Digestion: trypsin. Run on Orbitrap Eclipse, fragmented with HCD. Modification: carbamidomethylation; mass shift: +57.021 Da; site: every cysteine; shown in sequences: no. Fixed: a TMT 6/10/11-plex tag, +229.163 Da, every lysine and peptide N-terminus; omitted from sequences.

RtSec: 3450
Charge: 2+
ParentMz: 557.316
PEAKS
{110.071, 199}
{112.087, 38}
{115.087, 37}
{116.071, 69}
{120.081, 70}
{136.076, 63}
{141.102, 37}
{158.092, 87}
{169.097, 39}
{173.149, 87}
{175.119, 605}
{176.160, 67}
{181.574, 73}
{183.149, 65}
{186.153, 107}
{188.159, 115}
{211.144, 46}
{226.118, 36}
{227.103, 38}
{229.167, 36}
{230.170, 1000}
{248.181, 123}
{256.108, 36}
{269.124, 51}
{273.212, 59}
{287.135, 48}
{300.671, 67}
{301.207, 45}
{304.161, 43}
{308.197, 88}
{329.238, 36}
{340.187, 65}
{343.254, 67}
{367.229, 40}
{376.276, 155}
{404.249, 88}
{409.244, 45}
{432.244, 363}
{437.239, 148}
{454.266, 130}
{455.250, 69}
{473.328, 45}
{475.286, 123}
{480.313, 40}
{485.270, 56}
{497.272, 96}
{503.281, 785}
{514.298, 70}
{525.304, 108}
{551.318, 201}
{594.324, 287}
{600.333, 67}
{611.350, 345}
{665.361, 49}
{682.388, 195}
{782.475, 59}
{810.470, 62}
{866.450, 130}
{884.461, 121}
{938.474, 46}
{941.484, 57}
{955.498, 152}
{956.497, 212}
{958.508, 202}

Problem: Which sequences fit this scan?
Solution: W(ox)APPLER 0.90

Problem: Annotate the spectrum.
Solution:
112.087 imm R-NH3
141.102 int AP-CO
158.092 y1-NH3
169.097 int AP
175.119 y1
183.149 int PL-CO
211.144 int PL
230.170 tag ion
287.135 y2-NH3
304.161 y2
308.197 int PPL
340.187 int PLE
404.249 a1
432.244 b1
437.239 int PPLE
475.286 a2
485.270 b2-H2O
497.272 y4-NH3
503.281 b2
514.298 y4
594.324 y5-NH3
600.333 b3
611.350 y5
665.361 y6-NH3
682.388 y6
782.475 a5
810.470 b5

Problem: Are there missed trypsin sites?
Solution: None present.

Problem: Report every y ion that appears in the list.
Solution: y1, y2, y4, y5 and y6.

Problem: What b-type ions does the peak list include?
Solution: b1, b2, b3 and b5.

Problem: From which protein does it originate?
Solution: Sodium-dependent phosphate transport protein 3 (Slc17a2, Q5SZA1), residues 172 to 178 (shared; other genes: 6).